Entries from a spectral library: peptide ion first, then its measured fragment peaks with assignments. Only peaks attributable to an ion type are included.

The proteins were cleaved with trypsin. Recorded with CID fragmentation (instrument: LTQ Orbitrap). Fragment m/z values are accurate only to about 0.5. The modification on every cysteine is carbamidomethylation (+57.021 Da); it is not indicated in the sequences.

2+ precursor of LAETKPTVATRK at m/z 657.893
```
772.56 100 = y7
773.65 31 = y7 iso1
649.16 23 = precursor-H2O^2+
584.88 13 = b11^2+
415.27 11 = b4
557.18 10 = y10-H2O^2+
501.38 10 = y9^2+
900.66 10 = y8
754.51 9 = y7-H2O
525.44 6 = b5-H2O
601.43 5 = y11^2+
387.07 4 = y7^2+
397.28 4 = b4-H2O
901.71 3 = y8 iso1
475.44 3 = y4
574.31 2 = y5
404.32 1 = y3
```
Probability correct: 99%

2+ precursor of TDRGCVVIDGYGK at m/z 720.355
```
1016.50 100 = b9
1017.62 60 = b9 iso1
612.42 57 = y11^2+
424.42 50 = y4
1236.59 30 = b11
711.70 28 = precursor-H2O^2+
901.43 25 = b8
1073.48 17 = b10
788.55 16 = b7
652.42 14 = y6
902.62 10 = b8 iso1
1237.69 9 = b11 iso1
1067.72 8 = y10
425.33 7 = y4 iso1
873.45 7 = a8
751.44 6 = y7
1208.68 4 = a11
521.28 4 = y5-H2O
```
Probability correct: 99%